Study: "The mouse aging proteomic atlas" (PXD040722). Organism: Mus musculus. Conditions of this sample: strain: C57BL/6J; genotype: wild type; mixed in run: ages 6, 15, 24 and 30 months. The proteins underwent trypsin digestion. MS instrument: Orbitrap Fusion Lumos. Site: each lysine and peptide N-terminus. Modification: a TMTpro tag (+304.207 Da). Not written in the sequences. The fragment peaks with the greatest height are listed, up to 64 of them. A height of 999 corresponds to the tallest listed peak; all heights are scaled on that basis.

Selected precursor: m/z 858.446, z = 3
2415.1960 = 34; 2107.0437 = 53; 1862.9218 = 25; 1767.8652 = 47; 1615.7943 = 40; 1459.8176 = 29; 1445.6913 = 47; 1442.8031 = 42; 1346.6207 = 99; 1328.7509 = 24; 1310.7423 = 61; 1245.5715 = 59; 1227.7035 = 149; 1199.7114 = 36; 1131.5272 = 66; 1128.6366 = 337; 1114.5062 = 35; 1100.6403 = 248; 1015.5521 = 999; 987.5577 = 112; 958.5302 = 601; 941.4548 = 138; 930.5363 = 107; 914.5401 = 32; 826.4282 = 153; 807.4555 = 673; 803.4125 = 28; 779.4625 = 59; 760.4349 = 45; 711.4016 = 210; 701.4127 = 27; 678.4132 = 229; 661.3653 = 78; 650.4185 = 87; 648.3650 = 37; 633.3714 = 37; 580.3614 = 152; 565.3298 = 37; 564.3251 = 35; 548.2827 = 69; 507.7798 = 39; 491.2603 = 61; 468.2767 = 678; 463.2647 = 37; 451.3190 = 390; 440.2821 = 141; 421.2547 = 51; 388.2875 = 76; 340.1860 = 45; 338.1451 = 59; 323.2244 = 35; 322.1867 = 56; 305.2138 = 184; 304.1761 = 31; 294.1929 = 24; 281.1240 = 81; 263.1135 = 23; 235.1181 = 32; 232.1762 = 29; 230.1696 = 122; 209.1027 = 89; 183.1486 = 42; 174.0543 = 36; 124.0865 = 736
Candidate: YPIEHGIITNW[+3.9949]DDMEK [0.90]
Chemical formula: C103[13C]14H179N23[15N]4O35S; Share of listed intensity explained: 45%; Bonds covered: 12 of 15; Precursor neutral mass: 2572.316 Da
Explained peaks:
2415.1960 = 34 (unknown); 2107.0437 = 53 (unknown); 1862.9218 = 25 (b13+); 1767.8652 = 47 (unknown); 1615.7943 = 40 (unknown); 1459.8176 = 29 (unknown); 1445.6913 = 47 (unknown); 1442.8031 = 42 (b10+); 1346.6207 = 99 (y8+); 1328.7509 = 24 (b9+); 1310.7423 = 61 (b9-H2O+); 1245.5715 = 59 (y7+); 1227.7035 = 149 (b8+); 1199.7114 = 36 (a8+); 1131.5272 = 66 (y6+); 1128.6366 = 337 (unknown); 1114.5062 = 35 (y6-NH3+); 1100.6403 = 248 (unknown); 1015.5521 = 999 (unknown); 987.5577 = 112 (unknown); 958.5302 = 601 (unknown); 941.4548 = 138 (y5+); 930.5363 = 107 (unknown); 914.5401 = 32 (unknown); 826.4282 = 153 (y4+); 807.4555 = 673 (b4+); 803.4125 = 28 (unknown); 779.4625 = 59 (a4+); 760.4349 = 45 (unknown); 711.4016 = 210 (y3+); 701.4127 = 27 (unknown); 678.4132 = 229 (b3+); 661.3653 = 78 (unknown); 650.4185 = 87 (a3+); 648.3650 = 37 (unknown); 633.3714 = 37 (unknown); 580.3614 = 152 (y2+); 565.3298 = 37 (b2+); 564.3251 = 35 (unknown); 548.2827 = 69 (unknown); 507.7798 = 39 (unknown); 491.2603 = 61 (unknown); 468.2767 = 678 (b1+); 463.2647 = 37 (unknown); 451.3190 = 390 (y1+); 440.2821 = 141 (a1+); 421.2547 = 51 (internal-HGII); 388.2875 = 76 (unknown); 340.1860 = 45 (internal-PIE); 338.1451 = 59 (unknown); 323.2244 = 35 (unknown); 322.1867 = 56 (unknown); 305.2138 = 184 (cleaved tag); 304.1761 = 31 (unknown); 294.1929 = 24 (unknown); 281.1240 = 81 (unknown); 263.1135 = 23 (unknown); 235.1181 = 32 (unknown); 232.1762 = 29 (unknown); 230.1696 = 122 (unknown); 209.1027 = 89 (unknown); 183.1486 = 42 (unknown); 174.0543 = 36 (unknown); 124.0865 = 736 (unknown)